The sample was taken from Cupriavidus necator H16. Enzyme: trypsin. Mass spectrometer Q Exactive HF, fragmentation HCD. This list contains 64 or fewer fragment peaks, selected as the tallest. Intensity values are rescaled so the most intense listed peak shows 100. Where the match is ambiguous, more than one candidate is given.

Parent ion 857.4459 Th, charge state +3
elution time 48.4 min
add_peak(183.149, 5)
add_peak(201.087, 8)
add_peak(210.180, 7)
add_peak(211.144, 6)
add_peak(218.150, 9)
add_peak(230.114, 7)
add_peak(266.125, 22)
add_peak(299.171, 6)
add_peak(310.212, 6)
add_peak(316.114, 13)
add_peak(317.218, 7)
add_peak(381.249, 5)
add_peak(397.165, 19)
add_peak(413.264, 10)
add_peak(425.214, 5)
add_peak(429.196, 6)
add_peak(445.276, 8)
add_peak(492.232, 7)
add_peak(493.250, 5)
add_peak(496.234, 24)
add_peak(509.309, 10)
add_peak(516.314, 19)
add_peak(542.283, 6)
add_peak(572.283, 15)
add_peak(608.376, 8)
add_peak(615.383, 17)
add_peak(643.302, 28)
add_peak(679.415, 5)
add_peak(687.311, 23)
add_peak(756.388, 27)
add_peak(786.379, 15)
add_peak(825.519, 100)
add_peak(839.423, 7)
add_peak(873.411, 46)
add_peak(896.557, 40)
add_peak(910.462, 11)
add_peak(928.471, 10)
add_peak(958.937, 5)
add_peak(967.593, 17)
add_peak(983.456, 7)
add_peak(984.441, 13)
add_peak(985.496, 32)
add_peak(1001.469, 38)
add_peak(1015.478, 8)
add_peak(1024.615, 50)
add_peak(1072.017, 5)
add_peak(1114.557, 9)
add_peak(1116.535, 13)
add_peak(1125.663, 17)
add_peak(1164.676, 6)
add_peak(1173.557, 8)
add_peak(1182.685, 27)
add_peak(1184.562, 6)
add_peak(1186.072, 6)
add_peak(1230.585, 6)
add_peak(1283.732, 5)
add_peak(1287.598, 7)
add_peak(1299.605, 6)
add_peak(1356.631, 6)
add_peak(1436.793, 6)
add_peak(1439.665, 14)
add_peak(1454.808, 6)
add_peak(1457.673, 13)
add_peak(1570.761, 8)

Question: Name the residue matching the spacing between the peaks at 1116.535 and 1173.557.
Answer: The residue matching the gap of 57.022 is glycine (G), residue mass 57.021.

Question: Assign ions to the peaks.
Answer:
| m/z | ion |
|---|---|
| 183.149 | int. PI-CO |
| 211.144 | int. PI |
| 218.150 | y2 |
| 230.114 | int. TAG |
| 266.125 | b3 |
| 299.171 | int. VAQ |
| 310.212 | int. PIV |
| 317.218 | y3 |
| 381.249 | int. APIV |
| 397.165 | b4 |
| 413.264 | y8++ |
| 445.276 | y4 |
| 493.250 | b10++ |
| 496.234 | b5 |
| 509.309 | int. PIVAQ |
| 516.314 | y5 |
| 608.376 | int. PIVAQV |
| 615.383 | y6 |
| 643.302 | b6 |
| 756.388 | b7 |
| 825.519 | y8 |
| 839.423 | b8-H2O |
| 873.411 | b20++ |
| 896.557 | y9 |
| 910.462 | b9-H2O |
| 928.471 | b9 |
| 967.593 | y10 |
| 985.496 | b10 |
| 1024.615 | y11 |
| 1116.535 | b11 |
| 1125.663 | y12 |
| 1164.676 | y13-H2O |
| 1173.557 | b12 |
| 1182.685 | y13 |
| 1230.585 | b13 |
| 1283.732 | y14 |
| 1287.598 | b14 |
| 1436.793 | y17-H2O |
| 1454.808 | y17 |

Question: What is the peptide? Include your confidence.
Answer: GAHMVFITAGMGGGTGTGAAPIVAQVAK (0.99)

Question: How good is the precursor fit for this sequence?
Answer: The calculated m/z comes out at 857.4454, for an error of +0.5 ppm.